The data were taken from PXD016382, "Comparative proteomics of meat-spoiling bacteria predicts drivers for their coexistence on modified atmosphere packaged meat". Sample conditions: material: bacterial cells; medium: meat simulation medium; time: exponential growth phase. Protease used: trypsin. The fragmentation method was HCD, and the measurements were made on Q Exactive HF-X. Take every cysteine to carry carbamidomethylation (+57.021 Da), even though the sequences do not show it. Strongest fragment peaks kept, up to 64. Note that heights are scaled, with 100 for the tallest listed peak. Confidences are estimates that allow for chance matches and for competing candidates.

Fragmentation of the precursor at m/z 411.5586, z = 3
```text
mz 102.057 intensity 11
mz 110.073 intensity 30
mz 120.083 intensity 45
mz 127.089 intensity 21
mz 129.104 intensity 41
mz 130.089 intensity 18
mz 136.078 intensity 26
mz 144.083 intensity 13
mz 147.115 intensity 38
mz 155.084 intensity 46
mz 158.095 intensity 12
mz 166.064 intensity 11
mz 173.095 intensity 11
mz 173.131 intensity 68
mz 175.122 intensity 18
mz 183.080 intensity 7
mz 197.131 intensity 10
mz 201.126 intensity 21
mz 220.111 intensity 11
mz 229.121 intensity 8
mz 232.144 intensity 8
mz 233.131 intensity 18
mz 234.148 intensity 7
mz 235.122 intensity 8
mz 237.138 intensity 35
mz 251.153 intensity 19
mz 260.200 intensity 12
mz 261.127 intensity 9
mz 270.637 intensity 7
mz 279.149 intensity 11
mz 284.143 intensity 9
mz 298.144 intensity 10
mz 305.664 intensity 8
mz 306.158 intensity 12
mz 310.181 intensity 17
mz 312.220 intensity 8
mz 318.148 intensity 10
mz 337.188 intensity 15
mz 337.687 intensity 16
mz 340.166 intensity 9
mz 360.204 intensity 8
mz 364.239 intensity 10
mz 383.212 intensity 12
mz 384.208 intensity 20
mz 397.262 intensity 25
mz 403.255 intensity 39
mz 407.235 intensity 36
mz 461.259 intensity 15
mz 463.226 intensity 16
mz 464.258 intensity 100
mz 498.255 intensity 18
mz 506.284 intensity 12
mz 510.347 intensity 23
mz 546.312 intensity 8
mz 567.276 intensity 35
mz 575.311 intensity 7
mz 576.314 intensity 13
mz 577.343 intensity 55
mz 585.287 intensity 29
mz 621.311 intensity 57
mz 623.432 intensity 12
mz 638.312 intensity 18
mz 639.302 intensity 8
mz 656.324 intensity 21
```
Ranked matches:
  VHFNSAIGPYK - 0.99
Modified residues: none
Molecular formula: C58H85N15O15
Theoretical neutral mass: 1231.6350 Da
Error: +15.4 ppm
Share of listed intensity explained: 54%
Bonds covered: 9 of 10
Residues the ladder does not order: V1-H2
Fragment assignments: 464.258: y(4), 577.343: y(5), 155.084: GP internal, 120.083: imm(F), 129.104: y(1)-H2O, 147.115: y(1), 407.235: y(3), 237.138: b(2), 567.276: b(5)-H2O, 110.073: imm(H), 585.287: b(5), 136.078: imm(Y), 127.089: GP-CO internal, 656.324: b(6), 384.208: b(3), 130.089: y(1)-NH3, 498.255: b(4), 233.131: PY-CO internal, 638.312: b(6)-H2O, 310.181: y(2), 318.148: GPY internal, 284.143: b(5)-H2O++, 261.127: PY internal, 639.302: b(6)-NH3